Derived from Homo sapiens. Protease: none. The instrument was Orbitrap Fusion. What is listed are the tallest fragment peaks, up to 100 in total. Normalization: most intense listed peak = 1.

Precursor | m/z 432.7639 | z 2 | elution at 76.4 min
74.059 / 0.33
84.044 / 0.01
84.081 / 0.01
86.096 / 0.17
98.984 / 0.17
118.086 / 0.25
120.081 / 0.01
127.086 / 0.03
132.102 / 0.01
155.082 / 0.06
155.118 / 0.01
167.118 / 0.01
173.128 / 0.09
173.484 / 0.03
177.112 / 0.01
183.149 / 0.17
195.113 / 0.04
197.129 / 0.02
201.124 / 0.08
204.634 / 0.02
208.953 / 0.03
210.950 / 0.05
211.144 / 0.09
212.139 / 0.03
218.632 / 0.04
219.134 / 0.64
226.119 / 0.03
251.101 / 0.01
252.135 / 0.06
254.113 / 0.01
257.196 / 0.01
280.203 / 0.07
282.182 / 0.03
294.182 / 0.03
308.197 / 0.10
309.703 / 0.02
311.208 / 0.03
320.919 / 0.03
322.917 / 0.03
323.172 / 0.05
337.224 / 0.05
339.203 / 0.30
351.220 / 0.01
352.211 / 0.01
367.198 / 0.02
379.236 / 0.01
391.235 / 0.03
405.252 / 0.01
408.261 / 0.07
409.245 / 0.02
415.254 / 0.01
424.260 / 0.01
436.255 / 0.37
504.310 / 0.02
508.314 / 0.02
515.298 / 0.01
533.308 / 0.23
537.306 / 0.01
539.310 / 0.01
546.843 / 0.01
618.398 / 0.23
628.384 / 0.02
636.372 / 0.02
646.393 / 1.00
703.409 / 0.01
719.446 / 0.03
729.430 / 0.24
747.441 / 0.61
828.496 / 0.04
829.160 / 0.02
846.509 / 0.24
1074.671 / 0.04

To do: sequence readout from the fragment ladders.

The neutral mass calculated from the precursor m/z 432.7639 and charge 2+ is 863.513 Da.

Here is the b series, read from the N-terminus and starting from a proton (1.007):
b2 211.144: +210.137 = a gap that could be L/I + P
b3 282.182: +71.038 = A
b4 339.203: +57.021 = G
b5 436.255: +97.052 = P
b6 533.308: +97.053 = P
b7 646.393: +113.085 = L/I
b8 747.441: +101.048 = T
From the last b ion to the whole peptide (MH+ - H2O): 99.07 = V

So far the sequence reads <210.137>AGPPLTV, with masses in place of the unread parts. L = Leu or Ile.

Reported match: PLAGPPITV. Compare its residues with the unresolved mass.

210.137 = PL (calculated 210.137)
Its calculated mass is 863.512 Da, and the precursor gives 863.513.

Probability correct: 0.99
Peak identities: 74.059 Imm-T | 86.096 Imm-L/I | 118.086 y(1)+ | 127.086 int. GP-CO | 155.082 int. GP | 167.118 int. PP-CO | 183.149 a(2)+ | 195.113 int. PP | 201.124 y(2)-H2O+ | 211.144 b(2)+ | 219.134 y(2)+ | 226.119 int. AGP | 252.135 int. GPP | 282.182 b(3)+ | 308.197 int. PPI | 311.208 a(4)+ | 323.172 int. AGPP | 339.203 b(4)+ | 408.261 a(5)+ | 409.245 int. PPIT | 436.255 b(5)+ | 508.314 y(5)-H2O+ | 515.298 b(6)-H2O+ | 533.308 b(6)+ | 618.398 a(7)+ | 628.384 b(7)-H2O+ | 636.372 y(7)-H2O+ | 646.393 b(7)+ | 719.446 a(8)+ | 729.430 b(8)-H2O+ | 747.441 b(8)+